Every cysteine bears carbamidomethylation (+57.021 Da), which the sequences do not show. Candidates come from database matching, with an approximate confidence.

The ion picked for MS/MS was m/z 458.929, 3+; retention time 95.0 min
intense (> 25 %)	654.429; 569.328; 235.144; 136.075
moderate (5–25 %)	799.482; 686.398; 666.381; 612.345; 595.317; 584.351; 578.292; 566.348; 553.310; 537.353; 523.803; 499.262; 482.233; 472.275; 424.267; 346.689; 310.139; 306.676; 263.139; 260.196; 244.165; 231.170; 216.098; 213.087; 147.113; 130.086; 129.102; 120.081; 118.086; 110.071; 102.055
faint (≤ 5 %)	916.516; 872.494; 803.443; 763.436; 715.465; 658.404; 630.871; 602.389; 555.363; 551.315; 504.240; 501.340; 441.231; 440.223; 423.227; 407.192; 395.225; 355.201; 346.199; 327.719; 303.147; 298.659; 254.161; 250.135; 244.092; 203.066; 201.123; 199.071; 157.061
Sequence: NEVRLPPPPDIK [99%]
Chemical formula: C62H103N17O18
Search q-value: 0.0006
Cleavage: one end was not made by the enzyme
Peak annotations:
ion	m/z
Imm-E	102.055
y1-18	129.102
y1-17	130.086
y1	147.113
a2	216.098
b2	244.092
b4(2+)	250.135
y2	260.196
b5(2+)	306.676
int PPD	310.139
b6-18(2+)	346.199
b6-17(2+)	346.689
b6(2+)	355.201
int PPPD	407.192
y4	472.275
b4-17	482.233
b4	499.262
y5-18	551.315
y10(2+)	566.348
y5	569.328
a5	584.351
b5-17	595.317
b5	612.345
y11(2+)	630.871
y6	666.381
y7	763.436

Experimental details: Biological source: Homo sapiens. Sample conditions: material: brain; extract: sarkosyl-insoluble fraction; method: label-free LC-MS/MS, Q Exactive Plus. The peptides come from proteins digested with trypsin. Fragmented using HCD.